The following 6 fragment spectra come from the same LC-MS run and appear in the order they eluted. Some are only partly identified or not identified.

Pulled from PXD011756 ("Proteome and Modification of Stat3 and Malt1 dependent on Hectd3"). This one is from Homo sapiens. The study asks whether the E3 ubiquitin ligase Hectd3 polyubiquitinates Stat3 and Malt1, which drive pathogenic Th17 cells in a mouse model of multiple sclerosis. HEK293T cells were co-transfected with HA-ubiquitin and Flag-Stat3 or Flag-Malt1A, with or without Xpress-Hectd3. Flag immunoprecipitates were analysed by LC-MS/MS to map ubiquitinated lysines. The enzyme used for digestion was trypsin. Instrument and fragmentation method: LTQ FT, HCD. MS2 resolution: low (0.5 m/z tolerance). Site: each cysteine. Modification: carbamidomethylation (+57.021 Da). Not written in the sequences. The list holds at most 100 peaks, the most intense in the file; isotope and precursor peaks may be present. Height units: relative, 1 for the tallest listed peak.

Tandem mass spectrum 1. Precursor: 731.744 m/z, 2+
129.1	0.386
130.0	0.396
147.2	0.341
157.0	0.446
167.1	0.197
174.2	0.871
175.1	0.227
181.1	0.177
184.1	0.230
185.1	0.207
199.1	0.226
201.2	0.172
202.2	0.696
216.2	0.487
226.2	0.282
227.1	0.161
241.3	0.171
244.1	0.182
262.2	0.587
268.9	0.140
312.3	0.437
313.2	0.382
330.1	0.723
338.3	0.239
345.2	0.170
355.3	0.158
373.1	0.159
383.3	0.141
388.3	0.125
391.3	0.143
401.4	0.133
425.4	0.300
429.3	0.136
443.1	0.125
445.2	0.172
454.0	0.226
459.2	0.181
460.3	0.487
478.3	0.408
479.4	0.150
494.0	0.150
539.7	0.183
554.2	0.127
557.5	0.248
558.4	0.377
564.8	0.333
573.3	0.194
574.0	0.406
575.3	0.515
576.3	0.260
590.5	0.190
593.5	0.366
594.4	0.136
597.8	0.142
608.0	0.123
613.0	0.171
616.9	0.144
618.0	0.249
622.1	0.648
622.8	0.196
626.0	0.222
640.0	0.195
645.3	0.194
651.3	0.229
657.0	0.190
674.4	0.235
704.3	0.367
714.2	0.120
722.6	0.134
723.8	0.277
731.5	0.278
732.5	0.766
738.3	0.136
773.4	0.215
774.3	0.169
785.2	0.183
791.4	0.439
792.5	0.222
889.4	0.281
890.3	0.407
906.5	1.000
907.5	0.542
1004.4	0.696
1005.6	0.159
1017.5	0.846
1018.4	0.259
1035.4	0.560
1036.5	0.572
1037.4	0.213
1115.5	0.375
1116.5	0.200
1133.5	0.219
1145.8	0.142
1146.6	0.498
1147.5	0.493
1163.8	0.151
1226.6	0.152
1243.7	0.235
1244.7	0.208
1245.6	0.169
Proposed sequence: NSQEDSEDS(+79.97)EDK [65%]; else NSQEDS(+79.97)EDSEDK [35%]
Species: Homo sapiens
Fragment ions under the best match:
mz,ion
129.1,y1-H2O
147.2,y1
174.2,a2
184.1,b2-H2O
202.2,b2
262.2,y2
330.1,b3
391.3,y3
445.2,y7++
459.2,b4
460.3,y4-H3PO4
558.4,y4
575.3,y5-H3PO4
576.3,y5-H3PO4 isotope
704.3,y6-H3PO4
773.4,b7-NH3
791.4,y7-H3PO4
792.5,y7-H3PO4 isotope
889.4,y7
906.5,y8-H3PO4
907.5,y8-H3PO4 isotope
1004.4,y8
1005.6,y8 isotope
1035.4,y9-H3PO4
1133.5,y9

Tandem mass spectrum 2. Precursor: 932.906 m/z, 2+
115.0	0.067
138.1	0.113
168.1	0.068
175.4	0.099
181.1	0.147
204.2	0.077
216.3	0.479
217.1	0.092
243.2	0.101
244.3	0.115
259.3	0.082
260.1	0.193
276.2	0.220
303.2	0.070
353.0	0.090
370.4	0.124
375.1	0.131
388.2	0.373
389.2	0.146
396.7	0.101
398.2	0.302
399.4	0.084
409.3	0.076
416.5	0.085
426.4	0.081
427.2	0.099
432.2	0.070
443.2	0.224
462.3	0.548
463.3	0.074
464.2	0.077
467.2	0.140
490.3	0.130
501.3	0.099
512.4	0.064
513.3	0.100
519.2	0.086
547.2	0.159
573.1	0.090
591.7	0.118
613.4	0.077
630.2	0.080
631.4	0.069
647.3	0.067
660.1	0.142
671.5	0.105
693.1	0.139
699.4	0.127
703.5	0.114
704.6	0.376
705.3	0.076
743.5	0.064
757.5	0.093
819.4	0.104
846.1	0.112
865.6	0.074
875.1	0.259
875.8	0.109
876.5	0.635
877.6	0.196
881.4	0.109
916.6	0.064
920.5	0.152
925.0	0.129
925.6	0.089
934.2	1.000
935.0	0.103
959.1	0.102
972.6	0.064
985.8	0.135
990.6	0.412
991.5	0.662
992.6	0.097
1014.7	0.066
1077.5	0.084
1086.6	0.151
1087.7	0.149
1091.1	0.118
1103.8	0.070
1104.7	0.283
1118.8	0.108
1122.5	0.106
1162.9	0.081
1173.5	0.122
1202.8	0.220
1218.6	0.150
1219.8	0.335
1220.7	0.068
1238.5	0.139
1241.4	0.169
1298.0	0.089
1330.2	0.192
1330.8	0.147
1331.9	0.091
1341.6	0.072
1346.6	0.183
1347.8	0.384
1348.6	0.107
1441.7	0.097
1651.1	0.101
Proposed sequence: SQGDMQDLNGNNQ(+0.98)SVTR [40%]; else SQGDMQDLNGN(+0.98)NQSVTR [35%]; else SQGDMQDLNGNN(+0.98)QSVTR [15%]; else SQGDMQDLN(+0.98)GNNQSVTR [5%]
Species: Homo sapiens
Fragment ions under the best match:
mz,ion
216.3,b2
276.2,y2
388.2,b4
462.3,y4
463.3,y4 isotope
501.3,b5-H2O
519.2,b5
630.2,b6-NH3
647.3,b6
819.4,y7
876.5,y8
877.6,y8 isotope
990.6,y9
1218.6,y11
1346.6,y12

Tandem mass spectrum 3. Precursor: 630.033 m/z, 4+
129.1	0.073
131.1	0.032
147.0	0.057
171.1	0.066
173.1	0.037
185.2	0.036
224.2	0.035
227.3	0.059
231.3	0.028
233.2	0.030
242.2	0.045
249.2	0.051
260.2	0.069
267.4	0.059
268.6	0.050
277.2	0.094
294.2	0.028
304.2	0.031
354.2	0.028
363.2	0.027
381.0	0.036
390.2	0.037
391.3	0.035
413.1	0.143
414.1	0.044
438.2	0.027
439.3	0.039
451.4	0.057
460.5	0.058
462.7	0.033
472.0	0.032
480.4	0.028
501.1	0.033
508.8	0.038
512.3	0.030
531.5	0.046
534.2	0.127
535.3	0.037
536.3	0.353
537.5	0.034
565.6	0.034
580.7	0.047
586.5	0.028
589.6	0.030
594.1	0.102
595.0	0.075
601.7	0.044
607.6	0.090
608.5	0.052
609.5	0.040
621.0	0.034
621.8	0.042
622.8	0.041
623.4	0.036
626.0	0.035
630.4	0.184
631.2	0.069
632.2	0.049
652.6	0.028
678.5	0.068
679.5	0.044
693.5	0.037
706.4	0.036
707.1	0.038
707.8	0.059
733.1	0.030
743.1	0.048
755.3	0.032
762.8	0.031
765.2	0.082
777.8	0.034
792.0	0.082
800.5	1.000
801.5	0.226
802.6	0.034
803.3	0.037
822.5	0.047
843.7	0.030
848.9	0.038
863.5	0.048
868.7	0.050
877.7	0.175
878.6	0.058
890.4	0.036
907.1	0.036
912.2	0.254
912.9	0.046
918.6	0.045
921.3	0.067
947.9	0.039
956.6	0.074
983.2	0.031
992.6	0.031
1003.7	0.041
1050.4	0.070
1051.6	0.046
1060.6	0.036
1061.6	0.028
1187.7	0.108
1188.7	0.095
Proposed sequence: GGGGWGSWGGGRGGGGGAGKGGGGDGGGQGGK selected as M+1 [98%]
Molecular formula: C101H150N40O37
Calculated monoisotopic mass: 2515.1086 Da
Bond coverage: 4 of 31
Species: Homo sapiens
Fragment ions:
mz,ion
147.0,y1
534.2,y21+++
536.3,b12++
594.1,b14++
792.0,y21-H2O++
800.5,y21++
877.7,y24-H2O++ or y24-NH3++

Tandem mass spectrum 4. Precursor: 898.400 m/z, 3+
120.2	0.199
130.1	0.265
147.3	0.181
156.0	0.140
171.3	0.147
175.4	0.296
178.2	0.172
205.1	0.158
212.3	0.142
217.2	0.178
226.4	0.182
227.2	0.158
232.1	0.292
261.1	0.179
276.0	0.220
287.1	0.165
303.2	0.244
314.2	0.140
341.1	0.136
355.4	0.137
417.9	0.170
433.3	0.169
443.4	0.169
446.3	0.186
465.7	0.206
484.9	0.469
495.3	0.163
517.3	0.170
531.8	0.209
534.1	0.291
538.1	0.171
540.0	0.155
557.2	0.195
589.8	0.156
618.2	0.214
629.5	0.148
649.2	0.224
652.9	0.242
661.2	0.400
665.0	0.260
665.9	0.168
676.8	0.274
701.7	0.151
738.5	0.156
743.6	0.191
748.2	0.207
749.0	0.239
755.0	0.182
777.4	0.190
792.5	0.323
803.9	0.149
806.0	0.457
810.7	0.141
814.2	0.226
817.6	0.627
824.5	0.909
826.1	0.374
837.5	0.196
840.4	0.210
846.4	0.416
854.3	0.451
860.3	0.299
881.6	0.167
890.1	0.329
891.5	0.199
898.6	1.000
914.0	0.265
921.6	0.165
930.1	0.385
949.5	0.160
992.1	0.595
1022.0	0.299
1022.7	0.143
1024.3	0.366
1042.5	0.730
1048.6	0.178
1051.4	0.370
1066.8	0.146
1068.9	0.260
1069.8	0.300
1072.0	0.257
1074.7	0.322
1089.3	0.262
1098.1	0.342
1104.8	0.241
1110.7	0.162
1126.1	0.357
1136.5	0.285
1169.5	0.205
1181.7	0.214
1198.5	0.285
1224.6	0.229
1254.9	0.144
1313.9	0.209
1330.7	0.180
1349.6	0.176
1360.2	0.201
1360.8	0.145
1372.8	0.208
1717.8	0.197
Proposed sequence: none found

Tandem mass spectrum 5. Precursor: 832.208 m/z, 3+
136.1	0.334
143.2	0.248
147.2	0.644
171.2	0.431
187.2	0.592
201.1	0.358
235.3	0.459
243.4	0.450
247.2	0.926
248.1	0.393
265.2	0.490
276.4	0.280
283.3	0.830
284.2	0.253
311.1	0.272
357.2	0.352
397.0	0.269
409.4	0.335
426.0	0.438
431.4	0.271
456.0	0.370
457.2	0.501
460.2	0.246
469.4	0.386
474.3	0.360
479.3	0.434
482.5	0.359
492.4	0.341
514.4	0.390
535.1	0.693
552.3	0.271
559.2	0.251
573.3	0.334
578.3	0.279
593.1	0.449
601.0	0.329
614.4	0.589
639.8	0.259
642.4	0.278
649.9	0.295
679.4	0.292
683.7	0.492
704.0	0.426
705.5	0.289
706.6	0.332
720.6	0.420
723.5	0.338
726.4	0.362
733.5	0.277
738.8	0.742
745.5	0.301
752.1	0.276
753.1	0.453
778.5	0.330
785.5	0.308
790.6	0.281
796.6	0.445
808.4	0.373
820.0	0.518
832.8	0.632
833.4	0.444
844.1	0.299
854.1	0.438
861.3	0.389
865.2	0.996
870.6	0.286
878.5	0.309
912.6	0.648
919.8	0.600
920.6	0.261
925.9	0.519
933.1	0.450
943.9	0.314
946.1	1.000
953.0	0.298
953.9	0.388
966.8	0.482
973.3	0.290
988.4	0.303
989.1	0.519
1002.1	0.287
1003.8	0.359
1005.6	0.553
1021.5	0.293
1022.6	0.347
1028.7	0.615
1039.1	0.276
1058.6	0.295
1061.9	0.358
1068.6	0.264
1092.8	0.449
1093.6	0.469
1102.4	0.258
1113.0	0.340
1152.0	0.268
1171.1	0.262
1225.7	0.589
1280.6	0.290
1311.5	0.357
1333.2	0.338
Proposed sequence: unassigned

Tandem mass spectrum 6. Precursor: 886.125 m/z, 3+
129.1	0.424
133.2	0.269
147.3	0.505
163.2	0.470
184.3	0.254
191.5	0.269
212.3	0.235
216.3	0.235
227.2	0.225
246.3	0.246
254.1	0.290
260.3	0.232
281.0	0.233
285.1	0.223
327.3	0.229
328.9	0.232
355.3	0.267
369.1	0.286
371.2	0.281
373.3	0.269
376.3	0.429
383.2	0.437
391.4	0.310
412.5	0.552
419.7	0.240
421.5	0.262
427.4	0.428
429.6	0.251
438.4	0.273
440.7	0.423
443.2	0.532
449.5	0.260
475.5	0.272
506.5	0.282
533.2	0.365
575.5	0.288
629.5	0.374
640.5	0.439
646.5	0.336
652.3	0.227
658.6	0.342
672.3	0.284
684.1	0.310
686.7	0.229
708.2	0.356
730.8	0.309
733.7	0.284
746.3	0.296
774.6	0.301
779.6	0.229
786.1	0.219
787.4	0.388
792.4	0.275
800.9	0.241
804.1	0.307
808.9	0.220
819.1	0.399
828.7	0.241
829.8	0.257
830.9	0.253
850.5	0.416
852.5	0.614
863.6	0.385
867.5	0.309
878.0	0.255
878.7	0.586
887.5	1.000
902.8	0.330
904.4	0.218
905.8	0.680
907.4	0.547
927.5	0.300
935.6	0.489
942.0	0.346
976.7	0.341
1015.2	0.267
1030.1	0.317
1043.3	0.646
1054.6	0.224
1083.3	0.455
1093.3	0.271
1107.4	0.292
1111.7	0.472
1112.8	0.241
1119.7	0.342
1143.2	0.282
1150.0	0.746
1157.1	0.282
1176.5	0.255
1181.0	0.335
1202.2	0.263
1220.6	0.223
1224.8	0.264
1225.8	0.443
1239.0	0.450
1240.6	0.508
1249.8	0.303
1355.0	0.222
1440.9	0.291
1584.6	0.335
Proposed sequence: no peptide assigned